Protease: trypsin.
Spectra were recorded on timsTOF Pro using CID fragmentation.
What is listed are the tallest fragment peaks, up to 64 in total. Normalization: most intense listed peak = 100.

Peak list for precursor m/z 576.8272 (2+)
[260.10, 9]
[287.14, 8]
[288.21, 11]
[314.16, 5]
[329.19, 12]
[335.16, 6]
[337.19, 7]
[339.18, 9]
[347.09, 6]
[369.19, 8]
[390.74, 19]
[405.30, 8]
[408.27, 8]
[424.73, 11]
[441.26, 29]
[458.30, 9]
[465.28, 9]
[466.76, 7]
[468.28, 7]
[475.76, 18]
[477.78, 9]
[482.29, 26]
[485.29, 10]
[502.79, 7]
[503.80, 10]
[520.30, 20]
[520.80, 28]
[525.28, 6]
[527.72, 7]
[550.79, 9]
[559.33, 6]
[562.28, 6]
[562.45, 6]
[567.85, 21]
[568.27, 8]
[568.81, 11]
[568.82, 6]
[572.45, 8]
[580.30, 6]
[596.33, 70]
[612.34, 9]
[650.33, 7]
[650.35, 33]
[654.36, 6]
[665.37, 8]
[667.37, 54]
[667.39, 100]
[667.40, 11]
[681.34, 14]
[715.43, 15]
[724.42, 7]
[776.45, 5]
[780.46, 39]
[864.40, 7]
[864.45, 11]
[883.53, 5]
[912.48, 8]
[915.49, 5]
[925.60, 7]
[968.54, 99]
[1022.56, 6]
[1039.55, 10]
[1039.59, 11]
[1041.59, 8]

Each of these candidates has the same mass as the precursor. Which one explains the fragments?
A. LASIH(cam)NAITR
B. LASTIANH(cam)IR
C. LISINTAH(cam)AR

Choice B (LASTIANH(cam)IR). Counting the matched b and y ions gives 4 for A, 9 for B and 2 for C.

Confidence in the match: fairly confident
Assigned peaks: y2 = 288.21, y3 = 482.29, y4 = 596.33, y5 = 667.37, y6 = 780.46, y7 2+ = 441.26, y8 = 968.54, y9 = 1039.55, y9 2+ = 520.30, y5-NH3 = 650.33, y8-H2O 2+ = 475.76, y9-NH3 = 1022.56, b5-H2O = 468.28, b7-NH3 = 654.36, b8-NH3 2+ = 424.73